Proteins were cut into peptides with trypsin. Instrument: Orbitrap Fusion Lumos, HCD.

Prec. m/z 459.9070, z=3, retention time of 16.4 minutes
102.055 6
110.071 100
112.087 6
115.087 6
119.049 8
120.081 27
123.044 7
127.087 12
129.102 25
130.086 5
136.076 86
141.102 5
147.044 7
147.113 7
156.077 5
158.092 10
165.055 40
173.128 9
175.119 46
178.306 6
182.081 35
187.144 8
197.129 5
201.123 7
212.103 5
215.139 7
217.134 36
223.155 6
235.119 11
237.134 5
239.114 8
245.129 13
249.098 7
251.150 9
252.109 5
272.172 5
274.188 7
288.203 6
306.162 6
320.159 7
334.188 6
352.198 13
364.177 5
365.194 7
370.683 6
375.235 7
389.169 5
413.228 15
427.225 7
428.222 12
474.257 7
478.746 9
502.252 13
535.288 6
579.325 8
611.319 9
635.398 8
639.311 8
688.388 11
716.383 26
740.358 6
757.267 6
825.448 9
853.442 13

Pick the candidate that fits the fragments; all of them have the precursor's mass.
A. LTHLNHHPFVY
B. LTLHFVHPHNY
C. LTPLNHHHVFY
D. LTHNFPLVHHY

LTHLNHHPFVY, labeled A. Ion matches (b and y): 8 for A, 2 for B, 3 for C and 3 for D.

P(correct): 99%
Assignments:
- 110.071: immonium H
- 120.081: immonium F
- 136.076: immonium Y
- 182.081: y1
- 187.144: a2
- 197.129: b2-H2O
- 215.139: b2
- 217.134: internal-PF-CO
- 223.155: internal-HL-CO
- 235.119: internal-HP
- 239.114: internal-TH
- 245.129: internal-PF
- 251.150: internal-HL
- 252.109: internal-NH
- 334.188: b3-H2O
- 352.198: b3
- 365.194: internal-HLN
- 389.169: internal-NHH
- 427.225: b7++
- 428.222: y3
- 502.252: internal-HLNH
- 579.325: b5
- 688.388: a6
- 716.383: b6
- 825.448: a7
- 853.442: b7